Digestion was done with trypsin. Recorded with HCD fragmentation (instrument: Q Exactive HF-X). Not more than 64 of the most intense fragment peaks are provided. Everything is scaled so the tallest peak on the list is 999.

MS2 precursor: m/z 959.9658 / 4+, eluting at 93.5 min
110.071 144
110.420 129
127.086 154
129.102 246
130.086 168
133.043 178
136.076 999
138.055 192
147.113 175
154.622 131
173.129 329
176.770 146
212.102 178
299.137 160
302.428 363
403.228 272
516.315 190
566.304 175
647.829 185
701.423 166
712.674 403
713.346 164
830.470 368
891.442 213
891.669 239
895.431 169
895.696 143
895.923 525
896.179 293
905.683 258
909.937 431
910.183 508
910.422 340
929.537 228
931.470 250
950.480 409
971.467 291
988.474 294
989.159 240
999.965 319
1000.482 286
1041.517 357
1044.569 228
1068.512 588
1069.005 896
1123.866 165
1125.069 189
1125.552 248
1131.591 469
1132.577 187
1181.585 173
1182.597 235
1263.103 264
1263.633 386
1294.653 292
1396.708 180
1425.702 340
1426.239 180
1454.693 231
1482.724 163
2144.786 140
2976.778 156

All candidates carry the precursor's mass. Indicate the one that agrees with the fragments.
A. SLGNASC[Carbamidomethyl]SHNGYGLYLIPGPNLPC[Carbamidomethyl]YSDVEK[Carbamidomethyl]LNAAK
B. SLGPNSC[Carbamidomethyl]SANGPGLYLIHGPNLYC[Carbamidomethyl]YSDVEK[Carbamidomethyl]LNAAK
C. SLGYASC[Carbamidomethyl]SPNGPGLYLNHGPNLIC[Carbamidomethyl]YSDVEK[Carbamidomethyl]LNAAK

Answer: B
The matched b and y ions number 12 for A, 21 for B and 12 for C.

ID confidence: 0.90
Assignments: 147.113 [y1], 403.228 [y4], 516.315 [y5], 701.423 [y6], 830.470 [y7], 929.537 [y8], 1044.569 [y9], 1131.591 [y10], 566.304 [y10^2], 1294.653 [y11], 647.829 [y11^2], 1454.693 [y12], 971.467 [y16^2], 999.965 [y17^2], 1068.512 [y18^2], 712.674 [y18^3], 1125.069 [y19^2], 1181.585 [y20^2], 1396.708 [y24^2], 931.470 [y24^3], 950.480 [y25^3], 909.937 [y33^4], 129.102 [y1-H2O], 130.086 [y1-NH3], 988.474 [b20-NH3^2], 1263.103 [b24-H2O^2], 173.129 [a2], 212.102 [int. PN], 110.071 [immonium H], 133.043 [immonium C(cam)], 136.076 [immonium Y], 910.183 [y33^4 M+1], 1069.005 [y18^2 M+1]